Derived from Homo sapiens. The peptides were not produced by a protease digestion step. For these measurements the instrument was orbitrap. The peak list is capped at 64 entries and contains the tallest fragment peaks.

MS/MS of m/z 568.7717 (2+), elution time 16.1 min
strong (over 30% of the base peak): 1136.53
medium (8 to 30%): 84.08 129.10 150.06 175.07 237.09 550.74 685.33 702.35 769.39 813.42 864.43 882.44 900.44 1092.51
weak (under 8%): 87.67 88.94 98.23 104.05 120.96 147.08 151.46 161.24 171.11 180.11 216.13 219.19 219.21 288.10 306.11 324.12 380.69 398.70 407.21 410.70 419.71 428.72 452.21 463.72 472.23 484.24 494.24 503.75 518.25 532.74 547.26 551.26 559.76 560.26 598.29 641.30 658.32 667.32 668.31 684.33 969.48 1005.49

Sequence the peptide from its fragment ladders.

Precursor (2+) at m/z 568.7717: neutral mass 1135.529 Da.

y series | from C-terminus | start H2O + H+ (19.018):
y1 150.06: +131.04 = M
y2 237.09: +87.03 = S
y3 324.12: +87.03 = S
y4 452.21: +128.09 = K
From the end of the y ladder to the whole peptide (MH+): 684.33 = a stretch that the mass alone does not identify

Reading the b ions from the N-terminus, with a proton (1.007) as the start:
b 484.24: +483.23 = a stretch that the mass alone does not identify
b 598.29: +114.05 = N
b 685.33: +87.04 = S
b 813.42: +128.09 = K
b 900.44: +87.02 = S
The whole peptide (MH+ - H2O) lies 218.09 above the last b ion, matching a gap (could be A + F, or A + M(+15.99), or M + S, in either order)

Result: <gap 483.23>NSKSSM, incomplete where a mass is shown.

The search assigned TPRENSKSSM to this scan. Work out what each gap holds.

Gap 483.23 -> TPRE (483.244)
The peptide's calculated mass is 1135.529 Da.

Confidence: firm
What each peak is: 84.08 Imm-K-17, 104.05 Imm-M, 150.06 y1, 171.11 a2, 237.09 y2, 306.11 y3-18, 324.12 y3, 398.70 b7-17^2+, 407.21 b7^2+, 452.21 y4, 484.24 b4, 494.24 b9^2+, 518.25 y9^2+, 559.76 p-18^2+, 560.26 p-17^2+, 598.29 b5, 667.32 b6-18, 685.33 b6, 813.42 b7, 882.44 b8-18, 900.44 b8, 969.48 b9-18, 1136.53 p